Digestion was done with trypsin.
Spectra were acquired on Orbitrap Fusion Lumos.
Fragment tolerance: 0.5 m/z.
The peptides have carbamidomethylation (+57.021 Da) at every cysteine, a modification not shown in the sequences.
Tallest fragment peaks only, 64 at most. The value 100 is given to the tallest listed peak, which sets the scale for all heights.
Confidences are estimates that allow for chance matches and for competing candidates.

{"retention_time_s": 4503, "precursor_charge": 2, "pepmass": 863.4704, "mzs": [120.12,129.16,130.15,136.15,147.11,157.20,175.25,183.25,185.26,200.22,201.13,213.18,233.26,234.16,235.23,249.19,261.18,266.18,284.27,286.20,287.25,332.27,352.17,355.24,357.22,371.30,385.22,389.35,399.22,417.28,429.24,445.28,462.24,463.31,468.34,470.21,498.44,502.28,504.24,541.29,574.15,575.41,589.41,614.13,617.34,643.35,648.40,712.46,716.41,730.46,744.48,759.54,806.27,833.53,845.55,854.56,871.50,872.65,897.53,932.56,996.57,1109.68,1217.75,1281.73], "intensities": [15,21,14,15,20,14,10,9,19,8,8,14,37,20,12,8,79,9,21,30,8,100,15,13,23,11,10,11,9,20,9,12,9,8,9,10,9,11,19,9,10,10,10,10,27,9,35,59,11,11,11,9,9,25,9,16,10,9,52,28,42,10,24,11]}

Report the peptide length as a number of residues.
Number of residues: 16.

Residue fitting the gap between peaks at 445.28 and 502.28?
Gap 57.00: glycine (G), residue mass 57.02.

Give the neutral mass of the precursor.
1724.926 Da. Working: subtract the proton mass 1.00728 from the m/z, then multiply by 2.

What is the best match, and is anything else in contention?
1) IFAIGDIVGQPM[+15.9949]LAHK (0.99)

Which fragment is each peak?
y1 = 147.11, y2 = 284.27, y3 = 355.24, y4 = 468.34, y6 = 712.46, y8 = 897.53, y9 = 996.57, y10 = 1109.68, y12 = 1281.73, b2 = 261.18, b3 = 332.27, b4 = 445.28, b5 = 502.28, b6 = 617.34, b7 = 730.46, y1-H2O = 129.16, y2-H2O = 266.18, a2 = 233.26, a4 = 417.28, a6 = 589.41, p-H2O++ = 854.56, imm. F = 120.12

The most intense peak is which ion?
m/z: 332.27 | Ion: b3 | Description: the first 3 residues (IFA), charge 1+

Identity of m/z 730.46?
m/z 730.46, ion b7, the first 7 residues (IFAIGDI), charge 1+.

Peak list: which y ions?
y1, y2, y3, y4, y6, y8, y9, y10 and y12.

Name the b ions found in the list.
b2, b3, b4, b5, b6 and b7.